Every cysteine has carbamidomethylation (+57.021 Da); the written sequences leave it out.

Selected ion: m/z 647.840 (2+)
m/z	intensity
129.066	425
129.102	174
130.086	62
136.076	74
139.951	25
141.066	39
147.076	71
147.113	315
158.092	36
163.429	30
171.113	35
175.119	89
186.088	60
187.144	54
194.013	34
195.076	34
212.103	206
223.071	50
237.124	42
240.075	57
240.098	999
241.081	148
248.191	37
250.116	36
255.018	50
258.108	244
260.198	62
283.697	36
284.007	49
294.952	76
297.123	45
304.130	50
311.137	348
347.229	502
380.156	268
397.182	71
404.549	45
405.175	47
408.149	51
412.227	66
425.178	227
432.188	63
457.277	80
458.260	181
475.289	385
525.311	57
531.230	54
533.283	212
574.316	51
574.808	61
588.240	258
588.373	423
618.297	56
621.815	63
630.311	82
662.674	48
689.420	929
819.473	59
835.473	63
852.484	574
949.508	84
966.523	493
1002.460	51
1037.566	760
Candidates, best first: {"EQANYTIQSLK": "99%"}
Modifications: none; Elemental formula: C56H91N15O20; Calculated monoisotopic mass: 1293.6565 Da; Matched intensity: 72%; Cleavages seen: 9 of 10; Species: Homo sapiens; Measured neutral mass: 1293.665 Da; Residues whose order the peaks leave open: E1-Q2
Assigned peaks: 147.113 y1+ +K, 260.198 y2+ +L, 347.229 y3+ +S, 475.289 y4+ +Q, 588.373 y5+ +I, 689.420 y6+ +T, 852.484 y7+ +Y, 966.523 y8+ +N, 1037.566 y9+ +A, 258.108 b2+ +EQ, 129.102 y1-H2O+, 130.086 y1-NH3+, 457.277 y4-H2O+, 458.260 y4-NH3+, 949.508 y8-NH3+, 574.316 y10-H2O++, 574.808 y10-NH3++, 240.098 b2-H2O+, 241.081 b2-NH3+, 311.137 b3-H2O+, 425.178 b4-H2O+, 588.240 b5-H2O+, 158.092 internal-AN-CO, 186.088 internal-AN, 136.076 immonium Y

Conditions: Organism(s): Homo sapiens. Acquired with HCD fragmentation.